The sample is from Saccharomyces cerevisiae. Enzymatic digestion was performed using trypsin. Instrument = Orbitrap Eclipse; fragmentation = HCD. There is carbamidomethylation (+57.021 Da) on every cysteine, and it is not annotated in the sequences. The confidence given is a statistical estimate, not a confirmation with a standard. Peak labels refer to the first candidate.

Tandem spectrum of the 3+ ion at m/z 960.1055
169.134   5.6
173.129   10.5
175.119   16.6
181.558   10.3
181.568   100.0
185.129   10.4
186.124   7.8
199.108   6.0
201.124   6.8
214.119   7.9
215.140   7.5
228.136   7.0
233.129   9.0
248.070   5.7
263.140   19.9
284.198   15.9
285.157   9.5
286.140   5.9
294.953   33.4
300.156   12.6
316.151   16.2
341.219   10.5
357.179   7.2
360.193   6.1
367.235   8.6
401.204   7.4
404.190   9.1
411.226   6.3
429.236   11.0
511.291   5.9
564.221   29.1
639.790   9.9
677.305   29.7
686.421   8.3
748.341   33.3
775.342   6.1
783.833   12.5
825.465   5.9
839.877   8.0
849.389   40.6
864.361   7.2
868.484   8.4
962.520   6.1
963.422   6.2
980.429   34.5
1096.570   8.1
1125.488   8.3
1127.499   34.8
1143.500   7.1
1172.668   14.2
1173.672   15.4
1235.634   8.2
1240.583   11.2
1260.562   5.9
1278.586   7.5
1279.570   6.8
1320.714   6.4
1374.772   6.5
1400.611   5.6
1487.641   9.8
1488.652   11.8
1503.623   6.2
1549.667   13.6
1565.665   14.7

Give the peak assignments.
[(173.13, "a2"), (175.12, "y1"), (201.12, "b2"), (316.15, "b3"), (357.18, "internal GEK(+42.01)"), (404.19, "y3"), (411.23, "b4-H2O"), (429.24, "b4"), (564.22, "y4"), (639.79, "b11++"), (677.31, "y5"), (748.34, "y6"), (849.39, "y7"), (980.43, "y8"), (1127.50, "y9"), (1240.58, "y10"), (1260.56, "b11-H2O"), (1400.61, "y11"), (1487.64, "y12"), (1488.65, "y12 iso1")]

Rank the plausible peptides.
1. TVDLVM(+15.99)SCGEK(+42.01)LSCLFMTALCNDR, 99%

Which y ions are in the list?
y1, y3, y4, y5, y6, y7, y8, y9, y10, y11 and y12.